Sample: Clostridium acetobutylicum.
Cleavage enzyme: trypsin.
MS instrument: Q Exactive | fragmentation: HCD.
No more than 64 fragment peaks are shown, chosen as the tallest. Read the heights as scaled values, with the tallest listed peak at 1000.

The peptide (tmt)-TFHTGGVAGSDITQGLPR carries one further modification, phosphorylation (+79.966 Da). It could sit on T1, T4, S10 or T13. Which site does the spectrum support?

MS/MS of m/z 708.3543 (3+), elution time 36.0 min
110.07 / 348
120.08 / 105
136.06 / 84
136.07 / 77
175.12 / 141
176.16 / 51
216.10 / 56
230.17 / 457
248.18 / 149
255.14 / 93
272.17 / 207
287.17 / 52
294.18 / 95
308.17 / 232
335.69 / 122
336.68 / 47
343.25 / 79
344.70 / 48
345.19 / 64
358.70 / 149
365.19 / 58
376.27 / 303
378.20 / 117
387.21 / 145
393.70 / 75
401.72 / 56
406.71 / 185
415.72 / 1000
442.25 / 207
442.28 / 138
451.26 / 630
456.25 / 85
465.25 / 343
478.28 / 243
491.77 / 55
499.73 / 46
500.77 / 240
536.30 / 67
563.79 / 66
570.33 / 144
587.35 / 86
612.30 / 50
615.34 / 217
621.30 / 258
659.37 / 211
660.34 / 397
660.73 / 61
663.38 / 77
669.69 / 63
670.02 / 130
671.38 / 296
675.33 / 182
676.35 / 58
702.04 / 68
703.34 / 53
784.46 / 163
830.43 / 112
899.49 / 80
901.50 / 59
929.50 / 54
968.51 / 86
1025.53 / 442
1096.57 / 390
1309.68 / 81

There is a fit between y6 at 671.38, y7 at 784.46 and y8 at 899.49 and S10, and none between y6 at 671.38, y7 at 784.46 and y8 at 899.49 and T13. For b6++ at 415.72, b7++ at 465.25 and b8++ at 500.77, S10 gives a match and placement on T4 gives none. Take b6++ at 415.72, b7++ at 465.25 and b2 at 478.28: this evidence fits S10 and not T1. The modified site is S10, giving (tmt)-TFHTGGVAGS(ph)DITQGLPR.

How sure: firm, 99%
Explained peaks: 175.12 = y1; 272.17 = y2; 442.28 = y4; 570.33 = y5; 671.38 = y6; 784.46 = y7; 899.49 = y8; 478.28 = b2; 615.34 = b3; 308.17 = b3++; 358.70 = b4++; 387.21 = b5++; 830.43 = b6; 415.72 = b6++; 929.50 = b7; 465.25 = b7++; 500.77 = b8++; 255.14 = y2-NH3; 968.51 = y9-H3PO4; 1025.53 = y10-H3PO4; 1096.57 = y11-H3PO4; 1309.68 = y14-H3PO4; 378.20 = b5-H2O++; 406.71 = b6-H2O++; 456.25 = b7-H2O++; 491.77 = b8-H2O++; 563.79 = b10-H3PO4++; 621.30 = b11-H3PO4++; 587.35 = a3; 901.50 = a7; 216.10 = int(TGG); 110.07 = H immonium; 120.08 = F immonium; 230.17 = intact tag